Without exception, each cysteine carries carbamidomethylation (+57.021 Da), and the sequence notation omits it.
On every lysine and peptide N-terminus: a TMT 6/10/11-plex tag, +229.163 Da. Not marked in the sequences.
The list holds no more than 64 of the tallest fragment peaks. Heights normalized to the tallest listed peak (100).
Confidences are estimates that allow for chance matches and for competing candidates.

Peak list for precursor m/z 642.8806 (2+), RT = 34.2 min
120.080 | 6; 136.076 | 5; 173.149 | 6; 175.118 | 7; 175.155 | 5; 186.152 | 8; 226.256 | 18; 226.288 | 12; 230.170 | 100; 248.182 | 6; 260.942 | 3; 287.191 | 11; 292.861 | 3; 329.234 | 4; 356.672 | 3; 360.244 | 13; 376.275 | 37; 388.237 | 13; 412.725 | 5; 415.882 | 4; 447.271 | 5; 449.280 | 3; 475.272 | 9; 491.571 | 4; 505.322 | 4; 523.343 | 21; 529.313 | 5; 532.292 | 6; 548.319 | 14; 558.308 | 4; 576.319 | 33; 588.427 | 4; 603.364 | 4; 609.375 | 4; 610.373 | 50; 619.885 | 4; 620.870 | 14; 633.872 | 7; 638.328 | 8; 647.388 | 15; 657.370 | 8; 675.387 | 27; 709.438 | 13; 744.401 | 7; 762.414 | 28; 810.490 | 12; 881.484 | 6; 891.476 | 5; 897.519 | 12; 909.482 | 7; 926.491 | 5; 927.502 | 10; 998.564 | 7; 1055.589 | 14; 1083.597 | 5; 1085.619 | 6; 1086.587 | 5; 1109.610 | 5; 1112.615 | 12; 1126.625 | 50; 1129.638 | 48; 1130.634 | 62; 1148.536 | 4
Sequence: GTSTVSFK
Estimated confidence: secure
Molecular formula: C52[13C]8H99N11[15N]2O17 | Theoretical neutral mass: 1283.7491 Da | Error: -1.9 ppm | Bonds covered: 7 of 7 | Protein match: Exocyst complex component 2 (EXOC2, Q96KP1) | Protein positions: 84-91 | Taxon: Homo sapiens | Precursor neutral mass: 1283.747 Da | Residues the ladder does not order: none
Assignments:
120.080 | 6 = immonium F; 136.076 | 5 = n/a; 173.149 | 6 = n/a; 175.118 | 7 = n/a; 175.155 | 5 = n/a; 186.152 | 8 = n/a; 226.256 | 18 = n/a; 226.288 | 12 = n/a; 230.170 | 100 = whole tag; 248.182 | 6 = n/a; 260.942 | 3 = n/a; 287.191 | 11 = b(1); 292.861 | 3 = n/a; 329.234 | 4 = n/a; 356.672 | 3 = n/a; 360.244 | 13 = a(2); 376.275 | 37 = y(1); 388.237 | 13 = b(2); 412.725 | 5 = n/a; 415.882 | 4 = n/a; 447.271 | 5 = a(3); 449.280 | 3 = n/a; 475.272 | 9 = b(3); 491.571 | 4 = n/a; 505.322 | 4 = n/a; 523.343 | 21 = y(2); 529.313 | 5 = n/a; 532.292 | 6 = n/a; 548.319 | 14 = a(4); 558.308 | 4 = b(4)-18; 576.319 | 33 = b(4); 588.427 | 4 = n/a; 603.364 | 4 = n/a; 609.375 | 4 = n/a; 610.373 | 50 = y(3); 619.885 | 4 = n/a; 620.870 | 14 = n/a; 633.872 | 7 = precursor-18^2; 638.328 | 8 = n/a; 647.388 | 15 = a(5); 657.370 | 8 = b(5)-18; 675.387 | 27 = b(5); 709.438 | 13 = y(4); 744.401 | 7 = b(6)-18; 762.414 | 28 = b(6); 810.490 | 12 = y(5); 881.484 | 6 = a(7); 891.476 | 5 = b(7)-18; 897.519 | 12 = y(6); 909.482 | 7 = b(7); 926.491 | 5 = n/a; 927.502 | 10 = n/a; 998.564 | 7 = y(7); 1055.589 | 14 = n/a; 1083.597 | 5 = n/a; 1085.619 | 6 = n/a; 1086.587 | 5 = n/a; 1109.610 | 5 = n/a; 1112.615 | 12 = n/a; 1126.625 | 50 = n/a; 1129.638 | 48 = n/a; 1130.634 | 62 = n/a; 1148.536 | 4 = n/a

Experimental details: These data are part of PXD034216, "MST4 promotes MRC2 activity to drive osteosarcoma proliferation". organism=Homo sapiens. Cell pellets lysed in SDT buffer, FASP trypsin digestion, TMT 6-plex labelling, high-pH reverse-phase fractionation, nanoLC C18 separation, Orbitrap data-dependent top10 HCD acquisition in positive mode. Sample details: strain: SaOS-2; material: osteosarcoma cells; tmt mix: MST4 overexpression and empty vector control, three replicates each. Digest: trypsin. Instrument and fragmentation method: Orbitrap Fusion, HCD.